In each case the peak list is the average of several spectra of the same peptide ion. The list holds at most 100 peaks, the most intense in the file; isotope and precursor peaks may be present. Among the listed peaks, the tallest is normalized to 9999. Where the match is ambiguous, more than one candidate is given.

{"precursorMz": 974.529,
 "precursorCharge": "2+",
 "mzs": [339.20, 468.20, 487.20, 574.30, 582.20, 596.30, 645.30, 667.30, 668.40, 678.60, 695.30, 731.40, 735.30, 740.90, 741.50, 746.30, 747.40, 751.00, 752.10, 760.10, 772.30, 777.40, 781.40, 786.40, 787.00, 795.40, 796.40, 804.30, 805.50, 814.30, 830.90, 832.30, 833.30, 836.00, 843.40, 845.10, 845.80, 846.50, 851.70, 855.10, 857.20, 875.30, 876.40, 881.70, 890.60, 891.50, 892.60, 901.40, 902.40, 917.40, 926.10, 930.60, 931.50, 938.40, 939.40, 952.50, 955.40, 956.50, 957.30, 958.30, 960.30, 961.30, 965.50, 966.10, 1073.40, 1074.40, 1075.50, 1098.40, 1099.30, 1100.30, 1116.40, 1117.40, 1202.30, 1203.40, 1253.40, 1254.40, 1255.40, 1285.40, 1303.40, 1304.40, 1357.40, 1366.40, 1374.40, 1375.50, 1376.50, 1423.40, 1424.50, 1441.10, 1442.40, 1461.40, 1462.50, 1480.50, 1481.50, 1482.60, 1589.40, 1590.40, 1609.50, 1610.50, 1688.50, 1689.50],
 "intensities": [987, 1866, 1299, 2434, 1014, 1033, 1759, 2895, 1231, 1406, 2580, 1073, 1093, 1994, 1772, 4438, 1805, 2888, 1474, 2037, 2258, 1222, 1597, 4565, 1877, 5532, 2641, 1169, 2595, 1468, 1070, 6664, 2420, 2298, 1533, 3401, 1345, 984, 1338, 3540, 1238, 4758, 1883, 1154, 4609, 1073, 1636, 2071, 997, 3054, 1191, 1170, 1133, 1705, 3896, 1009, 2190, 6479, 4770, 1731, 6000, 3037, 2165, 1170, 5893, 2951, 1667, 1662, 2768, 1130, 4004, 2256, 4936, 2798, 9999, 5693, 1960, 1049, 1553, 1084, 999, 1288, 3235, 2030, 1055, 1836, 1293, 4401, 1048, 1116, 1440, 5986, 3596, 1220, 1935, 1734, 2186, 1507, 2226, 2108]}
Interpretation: PAAVEGGLHQIETASGAVLK (0.99)
Modified residues: none
Chemical formula: C85H142N24O28
Calculated mass: 1947.0425 Da
Matched intensity: 59%
Cleavages seen: 16 of 19
What each peak is:
b4	339.20
b5	468.20
y5	487.20
y6	574.30
b7	582.20
y7	645.30
a8	667.30
b8	695.30
y15^2	740.90
y8	746.30
y8 M+1	747.40
b17^2	795.40
a9	804.30
y16^2	805.50
b9-18	814.30
b9	832.30
b9 M+1	833.30
y17^2	855.10
y9-18	857.20
y9	875.30
y9 M+1	876.40
y18^2	890.60
y19^2	926.10
b10	960.30
b10 M+1	961.30
p-18^2	965.50
b11	1073.40
b11 M+1	1074.40
y11-18	1098.40
y11	1116.40
y11 M+1	1117.40
b12	1202.30
b12 M+1	1203.40
y12	1253.40
y12 M+1	1254.40
b13-18	1285.40
b13	1303.40
b13 M+1	1304.40
b14-17	1357.40
y13	1366.40
b14	1374.40
b14 M+1	1375.50
b15	1461.40
y15	1480.50
y15 M+1	1481.50
y16	1609.50
y16 M+1	1610.50
b18	1688.50
b18 M+1	1689.50

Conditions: Organism of origin: Escherichia coli. Peptide fragmentation: CID. Expect fragment mass errors of up to 0.5 m/z.